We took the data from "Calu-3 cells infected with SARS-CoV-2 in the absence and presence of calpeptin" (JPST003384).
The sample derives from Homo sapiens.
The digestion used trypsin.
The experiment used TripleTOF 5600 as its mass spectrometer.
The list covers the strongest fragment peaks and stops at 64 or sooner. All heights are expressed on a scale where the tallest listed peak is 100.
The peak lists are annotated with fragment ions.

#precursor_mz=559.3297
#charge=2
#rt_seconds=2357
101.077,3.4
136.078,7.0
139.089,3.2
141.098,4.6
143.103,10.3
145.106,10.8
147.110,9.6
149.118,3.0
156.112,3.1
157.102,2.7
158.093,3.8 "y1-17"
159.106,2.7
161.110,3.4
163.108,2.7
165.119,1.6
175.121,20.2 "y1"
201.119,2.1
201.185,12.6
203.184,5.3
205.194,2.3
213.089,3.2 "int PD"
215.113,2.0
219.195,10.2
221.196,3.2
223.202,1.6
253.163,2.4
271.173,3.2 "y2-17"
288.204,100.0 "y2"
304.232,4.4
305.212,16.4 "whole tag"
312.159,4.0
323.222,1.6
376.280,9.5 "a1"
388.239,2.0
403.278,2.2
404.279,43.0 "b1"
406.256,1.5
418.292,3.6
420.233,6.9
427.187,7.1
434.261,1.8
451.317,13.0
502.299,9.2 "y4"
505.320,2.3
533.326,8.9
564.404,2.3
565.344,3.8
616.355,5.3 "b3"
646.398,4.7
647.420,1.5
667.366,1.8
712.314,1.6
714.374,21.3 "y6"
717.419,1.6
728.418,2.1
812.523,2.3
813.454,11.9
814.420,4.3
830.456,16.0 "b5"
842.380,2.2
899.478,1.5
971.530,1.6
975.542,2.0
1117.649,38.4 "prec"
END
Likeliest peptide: [iTRAQ8plex]-VPDVDIR
Conf.: medium, 75%
Alternatives: none found